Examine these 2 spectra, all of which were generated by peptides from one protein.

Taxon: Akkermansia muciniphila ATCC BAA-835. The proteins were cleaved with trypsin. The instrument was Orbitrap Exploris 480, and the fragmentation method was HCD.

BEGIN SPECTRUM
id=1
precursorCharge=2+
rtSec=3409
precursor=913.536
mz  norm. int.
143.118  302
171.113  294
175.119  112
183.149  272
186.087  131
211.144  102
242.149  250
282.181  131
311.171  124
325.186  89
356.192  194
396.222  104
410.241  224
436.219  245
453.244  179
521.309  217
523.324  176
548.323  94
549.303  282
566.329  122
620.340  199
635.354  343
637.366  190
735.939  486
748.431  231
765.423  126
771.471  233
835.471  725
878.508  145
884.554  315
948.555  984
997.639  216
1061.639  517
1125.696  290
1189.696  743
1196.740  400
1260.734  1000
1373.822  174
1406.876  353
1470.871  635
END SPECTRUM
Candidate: GIANPIAQILSLSM[+15.9949]LLR
Confidence in the match: confident, 99%
Fragment matches: a2 143.118 | b2 171.113 | y1 175.119 | internal PI-CO 183.149 | internal AN 186.087 | internal PI 211.144 | b3 242.149 | internal PIA 282.181 | internal NPI 325.186 | b4 356.192 | internal IANP 396.222 | internal PIAQ 410.241 | b5-NH3 436.219 | b5 453.244 | internal PIAQI 523.324 | y4 548.323 | b6-NH3 549.303 | b6 566.329 | b7-NH3 620.340 | y5 635.354 | b7 637.366 | y13 2+ 735.939 | y6 748.431 | b8 765.423 | y7-CH4SO 771.471 | y7 835.471 | b9 878.508 | y8-CH4SO 884.554 | y8 948.555 | y9-CH4SO 997.639 | y9 1061.639 | y10-CH4SO 1125.696 | y10 1189.696 | y11-CH4SO 1196.740 | y11 1260.734 | y12 1373.822 | y13-CH4SO 1406.876 | y13 1470.871

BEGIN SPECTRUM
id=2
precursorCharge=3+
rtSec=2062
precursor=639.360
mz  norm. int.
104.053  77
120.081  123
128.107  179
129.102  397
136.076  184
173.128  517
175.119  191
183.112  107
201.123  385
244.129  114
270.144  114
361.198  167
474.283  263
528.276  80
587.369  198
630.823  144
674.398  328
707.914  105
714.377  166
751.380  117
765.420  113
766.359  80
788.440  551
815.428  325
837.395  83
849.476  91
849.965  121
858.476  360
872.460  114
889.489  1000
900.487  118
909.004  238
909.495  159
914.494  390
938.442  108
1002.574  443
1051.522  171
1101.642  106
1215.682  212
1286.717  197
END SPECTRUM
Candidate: VTSVDKANVLTNSLLWR
Confidence in the match: confident, 99%
Fragment matches: a2 173.128 | y1 175.119 | b2-H2O 183.112 | b2 201.123 | internal DK 244.129 | b3-H2O 270.144 | y2 361.198 | y3 474.283 | y4 587.369 | y5 674.398 | y12 2+ 707.914 | y13 2+ 765.420 | y6 788.440 | b8 815.428 | y15-H2O 2+ 849.476 | y15-NH3 2+ 849.965 | y15 2+ 858.476 | y7-NH3 872.460 | y7 889.489 | y16-NH3 2+ 900.487 | y16 2+ 909.004 | b9 914.494 | y8 1002.574 | y9 1101.642 | y10 1215.682 | y11 1286.717

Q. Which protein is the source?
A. 3-isopropylmalate dehydrogenase (leuB, B2UQ84).

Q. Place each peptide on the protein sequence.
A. VTSVDKANVLTNSLLWR (191-207), GIANPIAQILSLSMLLR (301-317).

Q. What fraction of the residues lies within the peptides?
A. Of the 369 residues in the protein, the peptides cover 34, or 9%.